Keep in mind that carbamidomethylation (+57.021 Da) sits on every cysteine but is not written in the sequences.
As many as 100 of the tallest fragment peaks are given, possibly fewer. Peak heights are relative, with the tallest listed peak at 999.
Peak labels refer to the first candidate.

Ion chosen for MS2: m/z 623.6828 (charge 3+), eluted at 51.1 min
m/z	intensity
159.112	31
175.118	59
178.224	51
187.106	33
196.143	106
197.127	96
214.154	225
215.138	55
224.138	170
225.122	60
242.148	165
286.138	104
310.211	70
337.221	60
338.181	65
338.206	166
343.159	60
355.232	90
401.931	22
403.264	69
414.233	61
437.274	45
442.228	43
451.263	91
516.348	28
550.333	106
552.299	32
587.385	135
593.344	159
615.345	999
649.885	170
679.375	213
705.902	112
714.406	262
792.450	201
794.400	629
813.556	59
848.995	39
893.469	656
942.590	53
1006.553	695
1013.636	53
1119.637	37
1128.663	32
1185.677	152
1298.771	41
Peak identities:
  286.138 b3
  343.159 b4
  403.264 y3
  414.233 a5
  442.228 b5
  516.348 y4
  587.385 y5
  593.344 y11(2+)
  649.885 y12(2+)
  714.406 y13(2+)
  792.450 y15(2+)
  813.556 y7
  848.995 y16(2+)
  942.590 y8
  1013.636 y9
  1128.663 y10
  1185.677 y11
  1298.771 y12
Best hit: GDLGVEIGDAELIAIQKK
Match confidence: 99%
Other possibilities: n/a
Modified residues: none; Monoisotopic mass: 1868.0255 Da; Share of listed intensity explained: 25%; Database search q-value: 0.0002; Neutral mass: 1868.027 Da
Probably co-isolated: QLIVDEVLYR [z=2] - y1 175.118, b2 242.148, y2 338.181, b3 355.232, y3 451.263, y4 550.333, y5 679.375, y6 794.400, y7 893.469, y8 1006.553, y9 1119.637

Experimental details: Proteolysis was carried out with trypsin. The peptide ions were fragmented by HCD; the mass spectrometer was Orbitrap Fusion Lumos.